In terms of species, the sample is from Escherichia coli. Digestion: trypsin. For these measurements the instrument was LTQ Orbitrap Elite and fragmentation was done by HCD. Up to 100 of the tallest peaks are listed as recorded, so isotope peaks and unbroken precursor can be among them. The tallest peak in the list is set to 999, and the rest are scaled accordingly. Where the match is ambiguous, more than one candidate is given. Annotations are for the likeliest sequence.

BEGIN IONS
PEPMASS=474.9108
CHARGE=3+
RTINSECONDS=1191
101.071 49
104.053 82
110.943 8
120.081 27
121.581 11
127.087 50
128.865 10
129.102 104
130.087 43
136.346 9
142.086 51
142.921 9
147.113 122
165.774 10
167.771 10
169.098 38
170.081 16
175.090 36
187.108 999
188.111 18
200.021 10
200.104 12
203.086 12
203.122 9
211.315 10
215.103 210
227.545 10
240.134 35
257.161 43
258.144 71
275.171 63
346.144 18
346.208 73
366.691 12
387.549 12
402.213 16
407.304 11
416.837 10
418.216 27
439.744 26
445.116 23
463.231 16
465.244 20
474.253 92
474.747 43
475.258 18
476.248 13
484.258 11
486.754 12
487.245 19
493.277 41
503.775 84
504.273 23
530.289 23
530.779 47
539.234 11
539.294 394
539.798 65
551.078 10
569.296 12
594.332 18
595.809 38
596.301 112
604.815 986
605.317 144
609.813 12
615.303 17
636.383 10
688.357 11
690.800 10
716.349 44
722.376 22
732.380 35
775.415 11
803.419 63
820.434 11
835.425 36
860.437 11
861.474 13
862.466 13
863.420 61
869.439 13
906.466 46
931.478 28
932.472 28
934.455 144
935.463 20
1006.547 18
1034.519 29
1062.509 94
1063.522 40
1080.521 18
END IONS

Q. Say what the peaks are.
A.
187.108  a2
604.815  y10^2
539.294  y9^2
215.103  b2
605.317  y10^2+i
147.113  y1
596.301  y10-17^2
129.102  y1-18
503.775  y8^2
104.053  immonium M
346.208  y3
258.144  y2-17
539.798  y9^2+i
275.171  y2
101.071  immonium Q
530.779  y9-17^2
130.087  y1-17
257.161  y2-18
493.277  y4
595.809  y10-18^2
175.090  internal MA-28
120.081  immonium F
439.744  y7^2
504.273  y8^2+i
530.289  y9-18^2
722.376  y6
487.245  internal MAQR
188.111  a2+i
1006.547  y8
346.144  b3
200.104  internal AQ
203.086  internal MA
484.258  internal AQRQ

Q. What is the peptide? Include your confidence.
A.
#1 DVMAQRQTFAQK - 0.99